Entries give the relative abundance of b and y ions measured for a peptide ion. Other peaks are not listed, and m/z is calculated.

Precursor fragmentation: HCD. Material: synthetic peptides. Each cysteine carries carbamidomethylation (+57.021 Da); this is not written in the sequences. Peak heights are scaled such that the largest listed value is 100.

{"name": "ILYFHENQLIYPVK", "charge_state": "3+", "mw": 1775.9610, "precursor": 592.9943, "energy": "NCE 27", "mz": [147.113,227.175,246.181,343.234,506.297,523.259,579.801,619.381,620.838,694.372,732.465,775.904,832.446,860.524,917.452,974.567,1045.510,1103.609,1158.594,1240.668,1387.737], "int": [7.0,28.0,1.0,34.0,26.0,6.0,2.0,16.0,36.0,17.0,9.0,100.0,49.0,2.0,2.0,5.0,14.0,7.0,5.0,4.0,1.0], "label": ["y1","b2","y2","y3","y4","b8^2","b9^2","y5","y10^2","y11^2","y6","y12^2","y13^2","y7","b7","y8","b8","y9","b9","y10","y11"]}

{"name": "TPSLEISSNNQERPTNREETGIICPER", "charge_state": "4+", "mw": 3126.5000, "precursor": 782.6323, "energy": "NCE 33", "mz": [175.119,199.108,286.140,399.224,401.214,528.266,561.245,609.976,641.350,652.990,674.329,680.338,728.349,728.855,733.691,737.359,771.705,787.413,800.716,827.905,829.726,836.410,844.435,867.421,884.927,910.435,914.460,942.122,945.482,948.130,977.140,1009.491,1074.525,1092.020,1171.054,1171.559,1200.570,1203.567,1227.596], "int": [42.8,41.4,18.6,10.0,8.6,12.9,7.1,8.6,1.4,2.9,8.6,2.9,2.9,2.9,2.9,4.3,5.7,2.9,14.3,2.9,82.9,21.4,7.1,88.6,2.9,100.0,11.4,2.9,10.0,50.0,87.2,4.3,5.7,4.3,2.9,1.4,2.9,5.7,2.9], "label": ["y1","b2","b3","b4","y3","b5","y4","y15^3","b6","y16^3","y5","y11^2","b19^3","b13^2","y18^3","y12^2","y19^3","y6","y20^3","b15^2","y21^3","y14^2","y7","y22^3","b16^2","y23^3","y15^2","b25^3","y8","y24^3","y25^3","y26^3","y9","b19^2","b21^2","b11","y20^2","y10","b22^2"]}

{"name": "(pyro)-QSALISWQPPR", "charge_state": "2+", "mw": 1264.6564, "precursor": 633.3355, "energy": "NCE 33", "mz": [175.119,270.108,272.172,369.224,383.193,496.277,497.283,583.309,683.362,770.394,883.478], "int": [9.0,3.0,3.0,49.0,38.0,7.0,15.0,4.0,19.0,100.0,28.0], "label": ["y1","b3","y2","y3","b4","b5","y4","b6","y5","y6","y7"]}

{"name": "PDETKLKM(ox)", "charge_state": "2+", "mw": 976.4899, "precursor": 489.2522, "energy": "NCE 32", "mz": [166.053,213.087,294.148,342.130,407.232,443.177,535.327,571.272,636.375,684.356,765.417,812.451,880.444], "int": [100.0,77.0,26.0,24.0,27.0,13.0,11.0,12.0,27.0,21.0,35.0,12.0,94.0], "label": ["y1","b2","y2","b3","y3","b4","y4","b5","y5","b6","y6","b7","y7"]}

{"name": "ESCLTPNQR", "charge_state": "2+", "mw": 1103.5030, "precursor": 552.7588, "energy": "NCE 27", "mz": [175.119,217.082,303.178,308.164,377.113,417.220,444.721,488.237,490.197,514.273,591.244,615.321,728.405,888.436], "int": [3.0,3.0,2.0,2.0,12.0,2.0,11.0,2.0,2.0,100.0,4.0,56.0,34.0,8.0], "label": ["y1","b2","y2","y5^2","b3","y3","y7^2","y8^2","b4","y4","b5","y5","y6","y7"]}

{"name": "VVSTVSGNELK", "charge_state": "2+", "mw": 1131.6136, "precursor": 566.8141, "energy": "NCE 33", "mz": [147.113,199.144,260.197,286.176,387.224,389.239,503.282,560.304,647.336,746.404,847.452,934.484,1033.552], "int": [13.0,36.0,12.0,4.0,4.0,4.0,5.0,16.0,55.0,25.0,18.0,100.0,6.0], "label": ["y1","b2","y2","b3","b4","y3","y4","y5","y6","y7","y8","y9","y10"]}